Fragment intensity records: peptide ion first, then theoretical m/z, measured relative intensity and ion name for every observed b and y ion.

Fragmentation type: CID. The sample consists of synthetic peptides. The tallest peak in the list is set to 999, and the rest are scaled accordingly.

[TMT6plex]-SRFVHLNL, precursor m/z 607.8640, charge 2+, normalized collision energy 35
(246.145, 10)(y2) (317.202, 20)(b1) (359.229, 20)(y3) (428.753, 290)(b5^2) (473.303, 20)(b2) (485.295, 230)(b6^2) (496.288, 40)(y4) (542.317, 999)(b7^2) (595.356, 20)(y5) (719.440, 60)(b4)
(742.425, 10)(y6) (856.499, 70)(b5) (898.526, 50)(y7) (969.583, 20)(b6)

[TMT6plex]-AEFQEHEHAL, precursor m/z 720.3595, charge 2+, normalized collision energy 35
(340.198, 80)(y3) (430.250, 30)(b2) (469.241, 20)(y4) (486.243, 30)(b6^2) (550.764, 180)(b7^2) (577.318, 20)(b3) (606.299, 70)(y5) (619.294, 969)(b8^2) (654.812, 999)(b9^2) (705.377, 40)(b4)
(834.419, 130)(b5) (971.478, 130)(b6) (1010.469, 30)(y8) (1100.521, 260)(b7)

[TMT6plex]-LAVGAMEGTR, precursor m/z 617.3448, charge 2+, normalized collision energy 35
(175.119, 70)(y1) (276.167, 30)(y2) (297.139, 10)(y5^2) (333.188, 659)(y3) (343.254, 559)(b1) (410.703, 30)(y8^2) (414.291, 579)(b2) (446.221, 40)(y9^2) (462.231, 50)(y4) (513.360, 549)(b3)
(570.381, 270)(b4) (593.271, 110)(y5) (641.418, 430)(b5) (664.308, 100)(y6) (721.330, 689)(y7) (772.459, 400)(b6) (820.398, 490)(y8) (891.435, 999)(y9) (901.501, 959)(b7) (958.523, 110)(b8)
(1059.571, 200)(b9)

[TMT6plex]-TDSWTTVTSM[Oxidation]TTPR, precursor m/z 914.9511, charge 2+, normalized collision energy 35
(272.172, 78)(y2) (331.218, 117)(b1) (373.219, 39)(y3) (446.245, 999)(b2) (474.267, 91)(y4) (505.253, 26)(y9^2) (533.277, 182)(b3) (621.302, 52)(y5) (692.332, 104)(y12^2) (708.334, 52)(y6)
(719.356, 285)(b4) (749.846, 13)(y13^2) (809.382, 143)(y7) (820.404, 208)(b5) (908.451, 26)(y8) (921.452, 65)(b6) (1009.498, 169)(y9) (1020.520, 260)(b7) (1110.546, 91)(y10) (1121.568, 130)(b8)
(1208.600, 65)(b9) (1296.625, 52)(y11) (1355.635, 26)(b10) (1383.657, 363)(y12) (1456.683, 39)(b11) (1498.684, 52)(y13) (1557.730, 52)(b12) (1654.783, 52)(b13)

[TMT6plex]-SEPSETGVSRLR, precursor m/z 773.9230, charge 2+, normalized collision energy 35
(288.203, 59)(y2) (317.202, 162)(b1) (394.741, 29)(y7^2) (444.304, 29)(y3) (446.245, 999)(b2) (531.336, 29)(y4) (543.298, 29)(b3) (551.304, 632)(y10^2) (615.826, 59)(y11^2) (630.405, 235)(y5)
(686.867, 397)(b11^2) (687.426, 235)(y6) (759.372, 500)(b5) (788.474, 338)(y7) (860.420, 59)(b6) (917.516, 73)(y8) (1004.548, 29)(y9) (1016.510, 118)(b8) (1101.601, 867)(y10) (1103.542, 73)(b9)
(1230.644, 29)(y11) (1259.643, 88)(b10) (1372.727, 191)(b11)

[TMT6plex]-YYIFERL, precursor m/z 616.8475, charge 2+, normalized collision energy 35
(288.203, 460)(y2) (339.203, 20)(y5^2) (393.234, 340)(b1) (417.246, 70)(y3) (551.300, 739)(b6^2) (556.297, 599)(b2) (564.314, 180)(y4) (669.381, 859)(b3) (677.398, 210)(y5) (816.449, 649)(b4)
(840.461, 470)(y6) (945.492, 999)(b5)

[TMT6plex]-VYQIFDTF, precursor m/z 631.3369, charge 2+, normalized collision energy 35
(267.134, 391)(y2) (329.239, 87)(b1) (382.161, 261)(y3) (492.302, 217)(b2) (529.229, 347)(y4) (620.361, 174)(b3) (642.313, 87)(y5) (733.445, 999)(b4) (770.372, 43)(y6) (880.513, 652)(b5)
(933.435, 87)(y7) (995.540, 652)(b6) (1096.588, 174)(b7)

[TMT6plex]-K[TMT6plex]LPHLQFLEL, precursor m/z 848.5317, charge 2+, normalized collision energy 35
(524.358, 130)(b5^2) (587.428, 120)(b1) (588.387, 450)(b6^2) (649.356, 20)(y5) (661.921, 569)(b7^2) (700.512, 150)(b2) (718.463, 569)(b8^2) (762.440, 10)(y6) (782.984, 999)(b9^2) (899.499, 10)(y7)
(934.624, 70)(b4) (996.551, 70)(y8) (1047.708, 60)(b5) (1109.635, 30)(y9) (1175.766, 10)(b6)

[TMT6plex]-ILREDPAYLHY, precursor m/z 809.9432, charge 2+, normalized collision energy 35
(319.140, 120)(y2) (343.254, 20)(b1) (428.758, 100)(b5^2) (432.224, 40)(y3) (456.338, 10)(b2) (582.278, 110)(y9^2) (594.335, 110)(b8^2) (595.287, 40)(y4) (612.439, 30)(b3) (650.877, 310)(b9^2)
(719.406, 749)(b10^2) (741.482, 30)(b4) (763.377, 599)(y6) (856.509, 999)(b5) (878.404, 20)(y7) (1007.447, 20)(y8) (1024.599, 40)(b7) (1187.662, 110)(b8) (1276.632, 20)(y10) (1300.746, 320)(b9)

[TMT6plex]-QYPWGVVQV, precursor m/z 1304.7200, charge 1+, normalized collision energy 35
(521.292, 310)(b2) (618.345, 30)(b3) (687.382, 20)(y6) (784.435, 280)(y7) (804.424, 200)(b4) (861.446, 400)(b5) (947.499, 280)(y8) (960.514, 889)(b6) (1059.583, 889)(b7) (1187.641, 999)(b8)

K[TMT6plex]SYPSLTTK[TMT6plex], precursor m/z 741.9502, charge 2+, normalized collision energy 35
(376.276, 549)(y1) (438.274, 10)(y6^2) (445.297, 200)(b2) (477.323, 290)(y2) (503.792, 50)(b7^2) (519.805, 50)(y7^2) (554.316, 220)(b8^2) (563.321, 60)(y8^2) (578.371, 569)(y3) (608.361, 509)(b3)
(691.455, 270)(y4) (705.413, 120)(b4) (778.487, 100)(y5) (792.445, 120)(b5) (875.540, 999)(y6) (905.529, 200)(b6) (1006.577, 140)(b7) (1038.603, 280)(y7) (1107.625, 150)(b8) (1125.635, 210)(y8)